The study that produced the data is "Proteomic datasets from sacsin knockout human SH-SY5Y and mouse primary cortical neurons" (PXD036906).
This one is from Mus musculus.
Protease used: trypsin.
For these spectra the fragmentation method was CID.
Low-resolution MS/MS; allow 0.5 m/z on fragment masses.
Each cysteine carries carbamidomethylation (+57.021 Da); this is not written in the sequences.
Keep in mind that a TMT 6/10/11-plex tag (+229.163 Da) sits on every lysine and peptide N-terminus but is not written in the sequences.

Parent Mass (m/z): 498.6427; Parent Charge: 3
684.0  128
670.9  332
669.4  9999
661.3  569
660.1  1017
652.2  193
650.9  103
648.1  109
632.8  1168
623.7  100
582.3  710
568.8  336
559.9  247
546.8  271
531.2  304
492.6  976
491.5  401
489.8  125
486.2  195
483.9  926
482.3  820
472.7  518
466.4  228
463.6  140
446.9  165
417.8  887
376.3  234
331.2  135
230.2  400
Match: TAEETKK
P(correct): 0.99
PTMs: only the fixed ones
Molecular formula: C57[13C]12H119N12[15N]3O20
Calculated monoisotopic mass: 1492.9069 Da
Precursor mass error: -0.4 ppm
Explained intensity: 25%
Protein: A-kinase anchor protein 5 (Akap5, D3YVF0)
Residues: 54-60
Species: Mus musculus
Stretches of unproven order: T5-K6
What each peak is:
376.3  y1 +K
417.8  y3^2 +TK
482.3  y4^2 +E
546.8  y5^2 +E
582.3  y6^2 +A
531.2  b3 +TAE
660.1  b4 +E
559.9  b6^2 +TK
492.6  precursor-H2O^3